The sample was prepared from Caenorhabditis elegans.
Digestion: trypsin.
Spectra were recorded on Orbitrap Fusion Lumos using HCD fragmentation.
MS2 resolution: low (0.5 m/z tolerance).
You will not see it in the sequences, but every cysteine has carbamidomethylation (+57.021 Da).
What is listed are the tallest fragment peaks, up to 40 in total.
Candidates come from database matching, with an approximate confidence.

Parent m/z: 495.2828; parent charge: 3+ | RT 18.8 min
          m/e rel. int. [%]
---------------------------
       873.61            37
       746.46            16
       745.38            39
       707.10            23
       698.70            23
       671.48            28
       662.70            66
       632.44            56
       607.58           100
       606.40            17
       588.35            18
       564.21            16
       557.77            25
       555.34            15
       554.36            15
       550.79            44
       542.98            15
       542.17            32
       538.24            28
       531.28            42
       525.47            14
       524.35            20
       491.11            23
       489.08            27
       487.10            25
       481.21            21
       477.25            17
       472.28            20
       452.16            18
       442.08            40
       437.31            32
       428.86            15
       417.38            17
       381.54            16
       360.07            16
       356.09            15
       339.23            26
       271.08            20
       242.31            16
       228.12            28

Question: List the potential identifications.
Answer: AAQLNIKLTNGNAR
ID confidence: almost certain, 99%
Lower-ranked matches: n/a

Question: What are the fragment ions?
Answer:
607.58 y11++
632.44 y6
550.79 y10++
531.28 y5
745.38 y7
873.61 y8
437.31 y8++
228.12 y2-H2O
671.48 y12++
707.10 y13++
481.21 b5-NH3
271.08 b3
417.38 y4
477.25 b9++
746.46 y7 isotope
360.07 y3

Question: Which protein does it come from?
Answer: 60S ribosomal protein L32 (rpl-32, Q22716), residues 114 to 127.

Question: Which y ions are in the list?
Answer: y3, y4, y5, y6, y7, y8, y10, y11, y12 and y13.

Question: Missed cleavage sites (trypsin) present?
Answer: Yes, 1: after K7.